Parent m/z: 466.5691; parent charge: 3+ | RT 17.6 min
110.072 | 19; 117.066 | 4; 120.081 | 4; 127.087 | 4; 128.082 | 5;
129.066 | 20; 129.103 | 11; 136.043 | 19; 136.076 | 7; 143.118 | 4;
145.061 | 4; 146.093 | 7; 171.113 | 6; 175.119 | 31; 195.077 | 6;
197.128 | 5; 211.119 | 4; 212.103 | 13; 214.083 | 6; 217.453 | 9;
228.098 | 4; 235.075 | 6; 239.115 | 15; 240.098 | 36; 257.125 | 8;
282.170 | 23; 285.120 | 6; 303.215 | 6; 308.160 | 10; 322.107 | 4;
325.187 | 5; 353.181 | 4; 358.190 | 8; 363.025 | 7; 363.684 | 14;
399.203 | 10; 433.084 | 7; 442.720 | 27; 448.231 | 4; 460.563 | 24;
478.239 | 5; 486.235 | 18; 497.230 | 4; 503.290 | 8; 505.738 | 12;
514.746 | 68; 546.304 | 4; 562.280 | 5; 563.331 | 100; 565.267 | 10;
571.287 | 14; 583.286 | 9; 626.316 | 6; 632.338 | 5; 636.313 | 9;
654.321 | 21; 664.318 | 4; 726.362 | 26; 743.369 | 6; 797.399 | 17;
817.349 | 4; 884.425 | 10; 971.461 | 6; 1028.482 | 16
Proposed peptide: QQIGSSAM(+31.99)PYKR
Estimated probability: 0.90
Molecular formula: C58H96N18O20S
Calculated monoisotopic mass: 1396.6769 Da
Precursor mass error: +6.1 ppm
Share of listed intensity explained: 71%
Bond coverage: 9 of 11
From protein: Adenylosuccinate lyase (ADSL, P30566)
Position in protein: 285-296
Protein's organism: Homo sapiens
Precursor neutral mass: 1396.685 Da
Stretches of unproven order: P9-Y10
Fragment ions:
- 117.066: GS-28 internal
- 136.076: Y immonium
- 143.118: IG-28 internal
- 145.061: GS internal
- 171.113: IG internal
- 175.119: y1
- 235.075: AM(+31.99) internal
- 239.115: b2-18
- 240.098: b2-17
- 257.125: b2
- 282.170: y4^2
- 303.215: y2
- 322.107: SAM(+31.99) internal
- 353.181: b3-17
- 363.684: y5^2
- 399.203: y6^2
- 442.720: y7^2
- 460.563: parent-18^3
- 486.235: y8^2
- 505.738: y9-18^2
- 514.746: y9^2
- 546.304: y4-17
- 562.280: y10-18^2
- 563.331: y4
- 571.287: y10^2
- 583.286: b6-18
- 626.316: y11-18^2
- 654.321: b7-18
- 726.362: y5
- 797.399: y6
- 817.349: b8-18
- 884.425: y7
- 971.461: y8
- 1028.482: y9

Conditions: Source organism: Homo sapiens. Digestion was done with trypsin. Setup: Q Exactive, HCD.